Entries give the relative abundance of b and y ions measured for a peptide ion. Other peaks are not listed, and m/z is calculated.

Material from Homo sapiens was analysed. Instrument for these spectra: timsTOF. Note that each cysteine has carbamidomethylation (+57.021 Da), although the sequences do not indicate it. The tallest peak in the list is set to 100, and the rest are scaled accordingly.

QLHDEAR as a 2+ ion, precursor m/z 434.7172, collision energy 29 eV
246.156	29	y2
375.199	53	y3
490.226	51	y4
627.284	100	y5
740.369	24	y6

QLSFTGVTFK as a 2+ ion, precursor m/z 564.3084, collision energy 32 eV
294.181	96	y2
395.229	88	y3
551.319	88	y5
652.366	100	y6
799.435	42	y7
886.467	42	y8

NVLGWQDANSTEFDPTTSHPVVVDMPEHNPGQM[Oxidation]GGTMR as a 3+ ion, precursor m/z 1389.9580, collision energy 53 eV
570.303	100	b5
698.362	44	b6
813.389	23	b7
884.426	40	b8
1103.004	74	y20++
1296.094	38	y24++
1315.591	10	b12

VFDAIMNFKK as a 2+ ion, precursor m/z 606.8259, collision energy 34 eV
247.144	12	b2
275.208	18	y2
362.171	55	b3
422.276	20	y3
433.208	29	b4
536.319	29	y4
546.292	22	b5
667.360	85	y5
780.444	25	y6
851.481	25	y7
938.444	9	b8
966.508	100	y8
1113.576	21	y9

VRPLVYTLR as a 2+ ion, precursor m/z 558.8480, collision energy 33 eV
256.177	72	b2
565.382	54	b5
651.382	16	y5
728.445	70	b6
764.466	9	y6
861.519	100	y7
942.577	56	b8

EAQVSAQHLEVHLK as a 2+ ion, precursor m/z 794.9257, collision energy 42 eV
329.146	68	b3
397.256	79	y3
714.342	57	b7
738.451	69	y6
851.401	100	b8
1003.568	45	y8

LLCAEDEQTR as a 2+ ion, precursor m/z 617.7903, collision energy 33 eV
227.175	85	b2
387.206	39	b3
533.268	13	y4
648.295	77	y5
777.337	59	y6
848.374	56	y7
1008.405	100	y8
1121.489	6	y9

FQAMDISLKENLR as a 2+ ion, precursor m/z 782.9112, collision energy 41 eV
276.134	49	b2
288.203	75	y2
347.171	78	b3
402.246	26	y3
478.212	79	b4
531.289	73	y4
593.239	29	b5
659.383	66	y5
706.323	100	b6
772.468	99	y6
859.500	94	y7
972.584	60	y8
1087.611	46	y9
1218.651	19	y10
1289.688	51	y11

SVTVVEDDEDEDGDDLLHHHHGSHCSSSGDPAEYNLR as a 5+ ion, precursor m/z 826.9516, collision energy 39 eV
387.224	80	b4
402.246	96	y3
431.725	84	y7++
486.292	100	b5
561.265	50	y10++
565.309	68	y4
694.352	79	y5
728.312	72	y13++
765.389	33	y6
862.442	75	y7
1034.490	65	y9
1074.457	68	y19++
1089.458	53	b10
1142.986	35	y20++

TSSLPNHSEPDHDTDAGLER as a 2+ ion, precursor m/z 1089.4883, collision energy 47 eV
737.358	68	b7
824.390	100	b8
953.432	36	b9
1013.465	77	y9
1050.485	64	b10

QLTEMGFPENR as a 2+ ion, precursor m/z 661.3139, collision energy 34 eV
242.150	82	b2
343.198	43	b3
515.257	66	y4
603.281	33	b5
660.302	70	b6
662.326	100	y5
719.347	40	y6
807.371	47	b7
850.388	78	y7
979.430	45	y8
1080.478	31	y9

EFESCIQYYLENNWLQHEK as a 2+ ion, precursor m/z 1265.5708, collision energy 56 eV
276.155	33	y2
493.193	60	b4
541.273	90	y4
653.224	85	b5
654.357	64	y5
766.308	93	b6
840.436	45	y6
894.366	100	b7
954.479	25	y7
1057.430	47	b8
1068.522	57	y8
1197.565	39	y9
1310.649	11	y10
1333.577	46	b10
1473.712	70	y11

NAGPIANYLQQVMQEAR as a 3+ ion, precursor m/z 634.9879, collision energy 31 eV
367.187	68	y6++
431.216	99	y7++
634.298	37	y5
733.366	100	y6
782.401	41	y13++